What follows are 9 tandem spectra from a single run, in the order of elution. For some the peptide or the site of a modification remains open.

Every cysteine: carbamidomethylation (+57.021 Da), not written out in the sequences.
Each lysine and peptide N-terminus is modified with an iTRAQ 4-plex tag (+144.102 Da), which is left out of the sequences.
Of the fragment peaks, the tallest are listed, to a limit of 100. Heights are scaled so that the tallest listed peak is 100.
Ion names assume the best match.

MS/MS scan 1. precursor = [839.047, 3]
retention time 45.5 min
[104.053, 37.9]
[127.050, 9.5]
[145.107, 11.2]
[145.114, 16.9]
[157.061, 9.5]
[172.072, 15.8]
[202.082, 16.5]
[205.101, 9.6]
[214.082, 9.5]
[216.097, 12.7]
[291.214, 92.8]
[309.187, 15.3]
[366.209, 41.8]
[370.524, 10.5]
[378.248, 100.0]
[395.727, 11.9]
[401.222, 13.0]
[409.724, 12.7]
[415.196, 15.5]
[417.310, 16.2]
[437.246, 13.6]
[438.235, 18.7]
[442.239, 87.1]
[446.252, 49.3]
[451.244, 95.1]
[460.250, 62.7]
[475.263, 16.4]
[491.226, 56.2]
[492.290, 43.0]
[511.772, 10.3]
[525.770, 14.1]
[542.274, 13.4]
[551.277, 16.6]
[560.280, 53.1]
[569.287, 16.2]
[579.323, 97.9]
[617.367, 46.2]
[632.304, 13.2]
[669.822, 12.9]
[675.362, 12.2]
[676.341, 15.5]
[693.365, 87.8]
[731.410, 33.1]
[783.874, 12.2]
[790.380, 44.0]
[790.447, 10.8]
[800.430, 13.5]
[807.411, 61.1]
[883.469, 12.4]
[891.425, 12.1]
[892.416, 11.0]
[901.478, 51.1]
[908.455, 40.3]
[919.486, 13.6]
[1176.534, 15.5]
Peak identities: imm. M = 104.053; internal GN = 172.072; internal NS = 202.082; internal NT = 216.097; y1 = 291.214; b3-H3PO4++ = 309.187; b5-H3PO4++ = 366.209; y2 = 378.248; b6-H3PO4++ = 409.724; b5++ = 415.196; b1 = 417.310; b7-H3PO4++ = 460.250; y3-NH3 = 475.263; y3 = 492.290; b8-H3PO4++ = 525.770; b9-H3PO4++ = 569.287; y4 = 579.323; b3-H3PO4 = 617.367; b12-H3PO4++ = 669.822; y5-H2O = 675.362; y5-NH3 = 676.341; y5 = 693.365; b5-H3PO4 = 731.410; y6-NH3 = 790.380; y6 = 807.411; y7-NH3 = 891.425; y7 = 908.455; b7-H3PO4 = 919.486; y11-NH3 = 1176.534
Top hit: KMS(ph)GGSTMSSGGGNTNNSNSK
Probability correct: 0.98
Formula: C86[13C]9H164N30[15N]3O40PS2 | Monoisotopic mass: 2514.1205 Da | Bond coverage: 9 of 20 | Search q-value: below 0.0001 | Order not shown by the fragments: M2-G5, S6-N14

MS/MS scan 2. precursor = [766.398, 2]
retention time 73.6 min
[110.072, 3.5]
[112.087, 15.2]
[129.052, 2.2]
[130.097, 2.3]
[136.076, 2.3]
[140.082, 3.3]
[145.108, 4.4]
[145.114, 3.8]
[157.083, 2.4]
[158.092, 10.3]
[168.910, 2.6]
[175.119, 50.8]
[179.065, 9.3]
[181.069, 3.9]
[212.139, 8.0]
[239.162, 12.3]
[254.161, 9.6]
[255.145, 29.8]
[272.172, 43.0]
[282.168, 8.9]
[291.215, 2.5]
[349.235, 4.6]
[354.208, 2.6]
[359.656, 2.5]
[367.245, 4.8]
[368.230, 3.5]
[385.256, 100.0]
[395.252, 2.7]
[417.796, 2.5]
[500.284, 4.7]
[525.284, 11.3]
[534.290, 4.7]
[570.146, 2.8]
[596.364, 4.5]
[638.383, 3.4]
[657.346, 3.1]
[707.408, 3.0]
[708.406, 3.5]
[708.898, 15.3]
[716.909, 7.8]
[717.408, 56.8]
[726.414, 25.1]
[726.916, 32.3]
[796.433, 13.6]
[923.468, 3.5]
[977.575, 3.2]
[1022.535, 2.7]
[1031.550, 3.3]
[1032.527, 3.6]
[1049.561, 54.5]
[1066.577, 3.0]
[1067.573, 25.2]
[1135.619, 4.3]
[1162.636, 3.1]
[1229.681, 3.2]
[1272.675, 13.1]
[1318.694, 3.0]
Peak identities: imm. H = 110.072; imm. R-NH3 = 112.087; intact tag = 145.108; y1-NH3 = 158.092; y1 = 175.119; y2-H2O = 254.161; y2-NH3 = 255.145; y2 = 272.172; b1 = 282.168; b5-H3PO4++ = 354.208; y3-H2O = 367.245; y3-NH3 = 368.230; y3 = 385.256; b2 = 395.252; y4 = 500.284; b8-H3PO4++ = 525.284; b4 = 638.383; b5-H3PO4 = 707.408; precursor-H3PO4++ = 717.408; y7-H3PO4 = 796.433; b8-H3PO4 = 1049.561; b9-H3PO4 = 1162.636
Top hit: HLSRS(ph)NIDIPR
Probability correct: 0.98
Formula: C59[13C]3H107N21[15N]O21P | Monoisotopic mass: 1530.7790 Da | Bond coverage: 7 of 10 | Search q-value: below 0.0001 | Order not shown by the fragments: S3-R4, S5-I7

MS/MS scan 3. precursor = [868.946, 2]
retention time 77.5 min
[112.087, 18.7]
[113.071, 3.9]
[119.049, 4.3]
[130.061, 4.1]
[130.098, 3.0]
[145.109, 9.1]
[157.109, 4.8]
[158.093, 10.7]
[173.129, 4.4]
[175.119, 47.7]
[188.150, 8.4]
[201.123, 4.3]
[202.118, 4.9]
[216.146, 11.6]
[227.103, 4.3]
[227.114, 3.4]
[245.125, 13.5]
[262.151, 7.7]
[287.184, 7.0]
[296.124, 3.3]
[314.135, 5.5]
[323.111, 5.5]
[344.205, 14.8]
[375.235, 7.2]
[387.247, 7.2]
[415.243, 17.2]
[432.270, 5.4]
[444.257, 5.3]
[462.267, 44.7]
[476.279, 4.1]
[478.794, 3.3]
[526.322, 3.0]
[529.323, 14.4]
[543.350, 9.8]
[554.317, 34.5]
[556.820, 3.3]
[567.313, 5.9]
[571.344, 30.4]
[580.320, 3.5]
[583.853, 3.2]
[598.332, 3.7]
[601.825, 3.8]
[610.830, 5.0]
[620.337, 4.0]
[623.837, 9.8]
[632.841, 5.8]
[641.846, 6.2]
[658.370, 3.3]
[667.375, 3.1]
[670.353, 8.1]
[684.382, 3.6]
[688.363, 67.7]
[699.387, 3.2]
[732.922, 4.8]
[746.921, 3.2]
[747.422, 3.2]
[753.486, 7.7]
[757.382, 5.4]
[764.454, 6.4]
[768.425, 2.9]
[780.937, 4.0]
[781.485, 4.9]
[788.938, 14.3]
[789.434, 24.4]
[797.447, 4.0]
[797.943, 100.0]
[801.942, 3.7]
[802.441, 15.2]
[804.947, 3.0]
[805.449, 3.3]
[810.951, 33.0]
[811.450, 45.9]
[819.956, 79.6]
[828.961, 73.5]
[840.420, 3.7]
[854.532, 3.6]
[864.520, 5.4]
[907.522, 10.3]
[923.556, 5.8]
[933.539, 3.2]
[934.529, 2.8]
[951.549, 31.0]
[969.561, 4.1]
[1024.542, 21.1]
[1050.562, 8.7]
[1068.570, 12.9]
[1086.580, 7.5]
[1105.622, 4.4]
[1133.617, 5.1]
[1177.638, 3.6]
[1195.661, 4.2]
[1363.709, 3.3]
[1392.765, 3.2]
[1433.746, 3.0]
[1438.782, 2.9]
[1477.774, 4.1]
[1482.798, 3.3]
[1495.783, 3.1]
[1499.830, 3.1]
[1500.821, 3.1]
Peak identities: imm. R-NH3 = 112.087; intact tag = 145.109; y1-H2O = 157.109; y1-NH3 = 158.093; internal SL-CO = 173.129; y1 = 175.119; a1 = 188.150; internal SL = 201.123; b1 = 216.146; internal PE = 227.103; y2-NH3 = 245.125; y2 = 262.151; b2 = 287.184; internal PES-H2O = 296.124; internal PES = 314.135; b3 = 344.205; y3 = 375.235; a4 = 387.247; b4 = 415.243; y4-H2O = 444.257; y4 = 462.267; b9-H3PO4++ = 476.279; a5 = 543.350; b5-NH3 = 554.317; b5 = 571.344; b12-H3PO4++ = 632.841; y6-H2O = 670.353; y6 = 688.363; a7 = 753.486; y7-H3PO4 = 757.382; b7-NH3 = 764.454; b7 = 781.485; precursor-H3PO4++ = 819.956; b8-H2O = 864.520; b9-H3PO4 = 951.549; y10-H3PO4 = 1068.570; b11-H3PO4 = 1177.638
Top hit: AAGARPLTS(ph)PESLSR
Probability correct: 0.90
Other candidates: AAGARPLTSPES(ph)LSR [0.05]
Same sequence; the site is what is uncertain.
Formula: C67[13C]3H122N22[15N]O26P | Monoisotopic mass: 1735.8740 Da | Bond coverage: 11 of 14 | Order not shown by the fragments: P6-L7, T8-S9, P10-E11

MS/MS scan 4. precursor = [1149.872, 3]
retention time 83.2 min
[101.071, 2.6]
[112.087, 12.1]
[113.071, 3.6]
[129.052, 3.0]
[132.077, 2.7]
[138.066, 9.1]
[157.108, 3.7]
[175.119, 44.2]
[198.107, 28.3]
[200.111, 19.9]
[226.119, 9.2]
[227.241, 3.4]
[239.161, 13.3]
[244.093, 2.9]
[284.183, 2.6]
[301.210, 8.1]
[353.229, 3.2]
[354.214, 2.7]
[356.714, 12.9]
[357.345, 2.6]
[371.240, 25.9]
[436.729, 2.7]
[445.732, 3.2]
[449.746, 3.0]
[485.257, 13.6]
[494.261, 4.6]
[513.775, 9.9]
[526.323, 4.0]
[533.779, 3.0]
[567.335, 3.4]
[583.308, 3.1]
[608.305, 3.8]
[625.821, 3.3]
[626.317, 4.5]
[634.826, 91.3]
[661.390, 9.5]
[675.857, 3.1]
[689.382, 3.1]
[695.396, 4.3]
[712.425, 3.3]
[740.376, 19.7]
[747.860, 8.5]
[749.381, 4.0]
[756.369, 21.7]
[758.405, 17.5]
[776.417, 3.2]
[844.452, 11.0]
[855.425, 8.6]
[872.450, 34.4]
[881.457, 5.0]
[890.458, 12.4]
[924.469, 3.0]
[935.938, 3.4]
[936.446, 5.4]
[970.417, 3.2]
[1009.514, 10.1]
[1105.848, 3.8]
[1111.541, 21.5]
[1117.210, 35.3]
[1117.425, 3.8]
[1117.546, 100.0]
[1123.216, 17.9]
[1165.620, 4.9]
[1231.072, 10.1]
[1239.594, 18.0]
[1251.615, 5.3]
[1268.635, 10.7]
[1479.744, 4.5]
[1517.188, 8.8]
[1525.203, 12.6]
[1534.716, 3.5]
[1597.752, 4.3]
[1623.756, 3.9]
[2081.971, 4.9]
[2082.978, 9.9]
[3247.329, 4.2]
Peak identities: imm. Q = 101.071; imm. R-NH3 = 112.087; y1-H2O = 157.108; y1 = 175.119; internal PQ = 226.119; internal GAD = 244.093; b1 = 301.210; y3-H2O = 353.229; y3-NH3 = 354.214; y6++ = 356.714; y3 = 371.240; b6-H3PO4++ = 436.729; y8++ = 449.746; y10++ = 513.775; b3 = 526.323; b8-H3PO4++ = 533.779; y5-NH3 = 567.335; internal PPVQGE = 608.305; y12-H2O++ = 625.821; y12-NH3++ = 626.317; y12++ = 634.826; a4 = 661.390; b11-H3PO4++ = 675.857; b4 = 689.382; y6-NH3 = 695.396; y6 = 712.425; b12-H3PO4++ = 740.376; y15-NH3++ = 747.860; y15++ = 756.369; b5-H3PO4 = 758.405; b14-H3PO4++ = 855.425; b6-H3PO4 = 872.450; y8-NH3 = 881.457; y18++ = 935.938; y18++ isotope = 936.446; b6 = 970.417; y10-NH3 = 1009.514; precursor-H3PO4+++ = 1117.210; precursor-H3PO4+++ isotope = 1117.546; b9-H3PO4 = 1165.620; y24-NH3++ = 1231.072; y24++ = 1239.594; y12-NH3 = 1251.615; y12 = 1268.635; b12-H3PO4 = 1479.744; y29-H3PO4++ = 1525.203; y16-NH3 = 1623.756; b18-H3PO4 = 2081.971; b18-H3PO4 isotope = 2082.978
Top hit: RPQYS(ph)NPPVQGEVMEGADNQGAGEQGRPVR
Probability correct: 0.99
Formula: C137[13C]3H224N46[15N]O51PS | Monoisotopic mass: 3446.5909 Da | Bond coverage: 12 of 29 | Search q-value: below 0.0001 | Order not shown by the fragments: P2-Q3, S5-N6, P7-E12, V13-E15, G16-D18, N19-Q20, G21-A22, G23-E24, Q25-R27, P28-V29

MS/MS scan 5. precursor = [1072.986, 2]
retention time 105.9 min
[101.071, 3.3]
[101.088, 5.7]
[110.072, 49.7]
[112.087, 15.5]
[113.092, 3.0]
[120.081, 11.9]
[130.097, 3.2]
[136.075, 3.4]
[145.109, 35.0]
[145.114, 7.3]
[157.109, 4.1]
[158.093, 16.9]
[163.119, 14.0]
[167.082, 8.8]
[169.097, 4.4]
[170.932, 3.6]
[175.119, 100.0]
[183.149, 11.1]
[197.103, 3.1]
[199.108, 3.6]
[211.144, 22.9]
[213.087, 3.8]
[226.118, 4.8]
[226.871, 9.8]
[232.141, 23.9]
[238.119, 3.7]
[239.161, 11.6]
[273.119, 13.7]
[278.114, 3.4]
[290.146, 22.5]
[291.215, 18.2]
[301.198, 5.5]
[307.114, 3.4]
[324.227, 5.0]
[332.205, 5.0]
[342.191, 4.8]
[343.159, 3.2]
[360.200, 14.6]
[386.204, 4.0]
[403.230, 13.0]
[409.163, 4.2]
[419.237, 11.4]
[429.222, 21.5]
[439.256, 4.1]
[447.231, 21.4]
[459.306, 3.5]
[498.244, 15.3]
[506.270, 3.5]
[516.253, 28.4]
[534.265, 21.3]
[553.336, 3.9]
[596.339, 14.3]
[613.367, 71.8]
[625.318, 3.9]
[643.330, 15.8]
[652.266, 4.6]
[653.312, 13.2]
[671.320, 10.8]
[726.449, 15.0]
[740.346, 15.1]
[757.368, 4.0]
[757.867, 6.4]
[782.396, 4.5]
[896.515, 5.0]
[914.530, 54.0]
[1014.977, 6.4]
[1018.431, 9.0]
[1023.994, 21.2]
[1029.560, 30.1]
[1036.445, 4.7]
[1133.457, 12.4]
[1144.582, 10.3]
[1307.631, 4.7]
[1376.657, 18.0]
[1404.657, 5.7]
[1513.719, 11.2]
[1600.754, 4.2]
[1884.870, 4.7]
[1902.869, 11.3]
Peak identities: imm. Q = 101.071; imm. H = 110.072; imm. R-NH3 = 112.087; imm. R-NH3 isotope = 113.092; imm. Y = 136.075; intact tag = 145.109; y1-H2O = 157.109; y1-NH3 = 158.093; y1 = 175.119; internal LP-CO = 183.149; internal LP = 211.144; b1 = 232.141; y2-NH3 = 273.119; y2 = 290.146; internal LPL = 324.227; a2 = 332.205; b2-H2O = 342.191; b2 = 360.200; y3-NH3 = 386.204; y3 = 403.230; a3 = 419.237; b3-H2O = 429.222; internal PLID = 439.256; b3 = 447.231; y9-H2O++ = 506.270; b4-H2O = 516.253; b4 = 534.265; y5-NH3 = 596.339; y5 = 613.367; a5 = 643.330; b5-H2O = 653.312; b5 = 671.320; y6 = 726.449; b6-H3PO4 = 740.346; y13-H3PO4++ = 757.368; y13-H3PO4++ isotope = 757.867; y8-H2O = 896.515; y8 = 914.530; b8-H3PO4 = 1018.431; precursor-H3PO4++ = 1023.994; y9 = 1029.560; b9-H3PO4 = 1133.457; y10 = 1144.582; y11 = 1307.631; y12-H3PO4 = 1376.657; y13-H3PO4 = 1513.719; y14-H3PO4 = 1600.754
Top hit: SQSSHS(ph)YDDSTLPLIDR
Probability correct: 0.99
Formula: C84[13C]3H138N24[15N]O36P | Monoisotopic mass: 2143.9545 Da | Bond coverage: 14 of 16 | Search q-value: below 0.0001 | Order not shown by the fragments: S10-T11, P13-L14

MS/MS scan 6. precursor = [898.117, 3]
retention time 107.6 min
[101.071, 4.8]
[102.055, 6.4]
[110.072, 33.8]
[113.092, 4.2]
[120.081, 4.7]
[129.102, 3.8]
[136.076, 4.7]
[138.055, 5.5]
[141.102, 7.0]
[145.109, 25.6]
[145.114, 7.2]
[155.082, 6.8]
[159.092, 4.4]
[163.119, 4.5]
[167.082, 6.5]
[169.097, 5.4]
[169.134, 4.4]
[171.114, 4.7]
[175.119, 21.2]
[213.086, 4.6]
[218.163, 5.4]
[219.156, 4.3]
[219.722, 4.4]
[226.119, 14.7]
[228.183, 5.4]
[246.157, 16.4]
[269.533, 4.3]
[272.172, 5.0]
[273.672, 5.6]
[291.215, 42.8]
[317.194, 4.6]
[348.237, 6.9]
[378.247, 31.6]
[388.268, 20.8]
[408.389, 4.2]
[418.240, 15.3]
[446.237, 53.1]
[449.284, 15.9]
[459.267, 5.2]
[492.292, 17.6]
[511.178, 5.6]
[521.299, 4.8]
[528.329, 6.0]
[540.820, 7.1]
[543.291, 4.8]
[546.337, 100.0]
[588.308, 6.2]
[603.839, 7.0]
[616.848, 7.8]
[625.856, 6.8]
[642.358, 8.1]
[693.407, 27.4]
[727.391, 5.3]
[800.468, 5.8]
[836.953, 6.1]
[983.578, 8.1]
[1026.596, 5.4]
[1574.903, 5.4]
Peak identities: imm. Q = 101.071; imm. E = 102.055; imm. F = 120.081; internal PA-CO = 141.102; intact tag = 145.109; internal PA = 169.097; a1 = 218.163; b1 = 246.157; y4++ = 273.672; y1 = 291.215; b2 = 317.194; y2 = 378.247; a3 = 418.240; b3 = 446.237; y3 = 449.284; b7-H3PO4++ = 492.292; y4-H2O = 528.329; b8-H3PO4++ = 540.820; b4 = 543.291; y4 = 546.337; b5 = 642.358; y5 = 693.407; b7-H3PO4 = 983.578
Top hit: TAEPVKS(ph)PTS(ph)PTQNLFPASK
Probability correct: 0.75
Other candidates: TAEPVKS(ph)PTSPT(ph)QNLFPASK [0.10]; TAEPVKS(ph)PT(ph)SPTQNLFPASK [0.10]
Same sequence; the site is what is uncertain.

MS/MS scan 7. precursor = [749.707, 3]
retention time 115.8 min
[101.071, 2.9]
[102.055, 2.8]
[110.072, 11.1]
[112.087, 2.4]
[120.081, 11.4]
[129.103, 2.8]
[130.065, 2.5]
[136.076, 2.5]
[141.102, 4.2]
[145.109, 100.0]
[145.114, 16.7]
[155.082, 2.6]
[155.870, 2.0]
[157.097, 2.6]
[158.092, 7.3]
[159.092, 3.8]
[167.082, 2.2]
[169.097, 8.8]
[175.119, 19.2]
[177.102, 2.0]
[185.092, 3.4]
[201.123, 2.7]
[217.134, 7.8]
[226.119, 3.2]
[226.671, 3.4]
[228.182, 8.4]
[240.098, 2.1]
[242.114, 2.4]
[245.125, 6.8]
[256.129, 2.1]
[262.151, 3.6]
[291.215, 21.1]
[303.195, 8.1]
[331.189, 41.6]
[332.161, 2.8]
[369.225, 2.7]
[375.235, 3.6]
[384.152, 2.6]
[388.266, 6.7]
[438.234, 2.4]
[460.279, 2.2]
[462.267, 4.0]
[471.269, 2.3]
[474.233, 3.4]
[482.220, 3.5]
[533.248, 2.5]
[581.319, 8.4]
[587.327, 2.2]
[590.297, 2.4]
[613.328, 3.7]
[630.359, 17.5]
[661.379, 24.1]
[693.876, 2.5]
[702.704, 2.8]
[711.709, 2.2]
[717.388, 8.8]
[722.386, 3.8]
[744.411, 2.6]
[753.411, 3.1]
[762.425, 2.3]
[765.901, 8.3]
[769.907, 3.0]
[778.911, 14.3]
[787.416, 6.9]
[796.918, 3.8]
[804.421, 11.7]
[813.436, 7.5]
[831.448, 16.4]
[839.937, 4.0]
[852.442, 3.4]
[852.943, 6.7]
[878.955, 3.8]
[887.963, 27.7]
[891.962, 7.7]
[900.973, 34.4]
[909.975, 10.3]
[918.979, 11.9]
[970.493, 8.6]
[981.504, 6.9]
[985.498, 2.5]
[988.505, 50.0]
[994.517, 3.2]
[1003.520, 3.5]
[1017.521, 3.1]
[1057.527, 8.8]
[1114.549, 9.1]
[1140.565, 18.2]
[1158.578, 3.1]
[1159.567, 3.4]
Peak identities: imm. R-NH3 = 112.087; imm. F = 120.081; intact tag = 145.109; y1-NH3 = 158.092; imm. W = 159.092; y1 = 175.119; y2-NH3 = 245.125; internal SPA = 256.129; y2 = 262.151; a1 = 303.195; b1 = 331.189; internal PFS = 332.161; y3 = 375.235; y4 = 462.267; b8-H3PO4++ = 581.319; y6-NH3 = 613.328; y6 = 630.359; internal PFSGK = 661.379; y7 = 717.388; internal PFSGKT = 762.425; y8 = 804.421; y17-H3PO4++ = 909.975; y10-H2O = 970.493; y10 = 988.505; y11-H3PO4 = 1057.527; y12-H3PO4 = 1158.578
Top hit: WPFSGKTS(ph)PSSSPASLSR
Probability correct: 0.95
Formula: C91[13C]6H152N25[15N]2O32P | Monoisotopic mass: 2246.0976 Da | Bond coverage: 9 of 17 | Order not shown by the fragments: P2-S8, P9-S10, P13-A14

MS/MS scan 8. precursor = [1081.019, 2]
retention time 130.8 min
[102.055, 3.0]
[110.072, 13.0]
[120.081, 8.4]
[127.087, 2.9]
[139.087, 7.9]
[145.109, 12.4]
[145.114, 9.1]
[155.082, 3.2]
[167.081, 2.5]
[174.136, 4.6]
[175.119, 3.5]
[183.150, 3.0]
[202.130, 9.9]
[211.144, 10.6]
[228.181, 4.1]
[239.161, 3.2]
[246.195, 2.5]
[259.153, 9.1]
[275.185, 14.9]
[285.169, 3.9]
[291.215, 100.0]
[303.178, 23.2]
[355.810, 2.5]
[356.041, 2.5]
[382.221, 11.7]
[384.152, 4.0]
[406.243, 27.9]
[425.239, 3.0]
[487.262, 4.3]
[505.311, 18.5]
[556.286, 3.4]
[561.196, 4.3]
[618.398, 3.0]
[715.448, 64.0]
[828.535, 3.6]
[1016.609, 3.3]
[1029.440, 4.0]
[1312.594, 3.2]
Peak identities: imm. F = 120.081; intact tag = 145.109; a1 = 174.136; internal LP-CO = 183.150; b1 = 202.130; internal LP = 211.144; a2 = 275.185; b2-H2O = 285.169; y1 = 291.215; b2 = 303.178; b3-H2O = 382.221; y2 = 406.243; internal PLVD = 425.239; b4 = 487.262; y3 = 505.311; b5-H3PO4 = 556.286; y4 = 618.398; y5 = 715.448; y6 = 828.535; y8 = 1016.609
Top hit: GTPSS(ph)GGFDDSTLPLVDK
Probability correct: 0.90
Formula: C85[13C]6H146N21[15N]2O35P | Monoisotopic mass: 2160.0231 Da | Bond coverage: 10 of 17 | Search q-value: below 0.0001 | Order not shown by the fragments: P3-S4, S5-D10, S11-T12

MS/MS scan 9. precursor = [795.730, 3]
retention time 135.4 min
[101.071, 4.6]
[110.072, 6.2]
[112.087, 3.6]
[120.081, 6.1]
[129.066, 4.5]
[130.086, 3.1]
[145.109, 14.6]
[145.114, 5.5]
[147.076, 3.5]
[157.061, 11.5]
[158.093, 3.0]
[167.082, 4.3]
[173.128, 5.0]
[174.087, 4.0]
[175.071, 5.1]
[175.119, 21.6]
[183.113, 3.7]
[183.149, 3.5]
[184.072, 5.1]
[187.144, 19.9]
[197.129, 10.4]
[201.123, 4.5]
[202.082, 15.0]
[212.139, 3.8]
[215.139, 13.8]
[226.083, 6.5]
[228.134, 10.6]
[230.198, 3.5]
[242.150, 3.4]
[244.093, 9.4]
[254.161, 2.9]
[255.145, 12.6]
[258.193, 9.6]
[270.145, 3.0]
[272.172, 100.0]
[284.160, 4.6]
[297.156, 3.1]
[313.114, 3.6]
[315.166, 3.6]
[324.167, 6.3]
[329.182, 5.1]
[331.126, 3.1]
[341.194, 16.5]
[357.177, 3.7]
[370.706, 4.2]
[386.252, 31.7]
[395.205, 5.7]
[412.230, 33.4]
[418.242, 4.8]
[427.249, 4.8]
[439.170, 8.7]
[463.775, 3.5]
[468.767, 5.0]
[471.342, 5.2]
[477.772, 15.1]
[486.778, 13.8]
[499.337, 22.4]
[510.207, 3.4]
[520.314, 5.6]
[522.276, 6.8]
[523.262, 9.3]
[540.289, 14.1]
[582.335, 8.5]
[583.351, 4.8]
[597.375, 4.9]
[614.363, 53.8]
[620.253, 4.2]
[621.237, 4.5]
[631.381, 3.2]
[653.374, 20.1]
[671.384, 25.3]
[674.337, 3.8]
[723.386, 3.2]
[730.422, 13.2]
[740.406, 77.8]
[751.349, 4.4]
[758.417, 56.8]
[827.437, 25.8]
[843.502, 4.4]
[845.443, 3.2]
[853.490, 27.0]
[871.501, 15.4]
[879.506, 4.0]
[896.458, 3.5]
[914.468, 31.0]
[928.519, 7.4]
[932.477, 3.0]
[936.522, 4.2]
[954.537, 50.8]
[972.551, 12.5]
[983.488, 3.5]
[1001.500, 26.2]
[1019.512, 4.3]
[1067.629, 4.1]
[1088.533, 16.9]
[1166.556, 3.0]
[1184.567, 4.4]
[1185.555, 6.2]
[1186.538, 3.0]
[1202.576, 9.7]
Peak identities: imm. Q = 101.071; imm. R-NH3 = 112.087; intact tag = 145.109; internal SS-CO = 147.076; internal SS-H2O = 157.061; y1-NH3 = 158.093; internal SL-CO = 173.128; internal NS-CO = 174.087; internal SS = 175.071; y1 = 175.119; internal SL-H2O = 183.113; internal NS-H2O = 184.072; internal LT-CO = 187.144; internal LT-H2O = 197.129; internal SL = 201.123; internal NS = 202.082; internal LT = 215.139; internal LN = 228.134; a1 = 230.198; internal QL = 242.150; y2-H2O = 254.161; y2-NH3 = 255.145; b1 = 258.193; y2 = 272.172; internal LNS-H2O = 297.156; internal LNS = 315.166; internal TLN = 329.182; y3-H3PO4 = 341.194; internal QLD = 357.177; y7-H3PO4++ = 370.706; b2 = 386.252; y4-H3PO4 = 412.230; y3 = 439.170; a3 = 471.342; b3 = 499.337; y4 = 510.207; y5-H3PO4 = 540.289; b4 = 614.363; y5-H2O = 620.253; y5-NH3 = 621.237; b5-H2O = 653.374; b5 = 671.384; a6 = 730.422; b6-H2O = 740.406; y6 = 751.349; b6 = 758.417; y8-H3PO4 = 827.437; a7 = 843.502; b7-H2O = 853.490; b7 = 871.501; y9-H3PO4 = 914.468; b8-H2O = 954.537; b8 = 972.551; y10-H3PO4 = 1001.500; b9-H2O = 1067.629; y11-H3PO4 = 1088.533; y12-H3PO4 = 1202.576
Top hit: LQLDGSLTLNSSSSSLQAS(ph)PR
Probability correct: 0.99
Formula: C93[13C]3H166N28[15N]O39P | Monoisotopic mass: 2384.1706 Da | Bond coverage: 13 of 20 | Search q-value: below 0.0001 | Order not shown by the fragments: L9-S15, L16-Q17

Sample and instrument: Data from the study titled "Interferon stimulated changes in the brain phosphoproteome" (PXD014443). Organism of origin: Mus musculus. Conditions of this sample: material: primary astrocytes; extract: singly phosphorylated peptides; fraction: 2. Digestion was done with trypsin. Data acquired on Q Exactive.